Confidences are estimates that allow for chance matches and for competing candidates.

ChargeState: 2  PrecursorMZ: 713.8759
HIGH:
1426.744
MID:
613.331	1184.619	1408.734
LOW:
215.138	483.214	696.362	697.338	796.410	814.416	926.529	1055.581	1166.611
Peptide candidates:
#1 ELEEK(+86.04)VSELHK | tentative, 40%
#2 other | tentative, 60%
Observed mass: 1425.737 Da
Annotated peaks: a2 215.138; b4-H2O 483.214; y5 613.331; b5-H2O 697.338; b6-H2O 796.410; b6 814.416; y7 926.529; y8 1055.581; y9-H2O 1166.611; y9 1184.619; precursor 1426.744

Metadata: Organism of origin: Mus musculus. Protease for the digest: trypsin. Instrument | timsTOF Pro. The peak lists were processed by MaxQuant, which moves fragments of known charge to their 1+ m/z.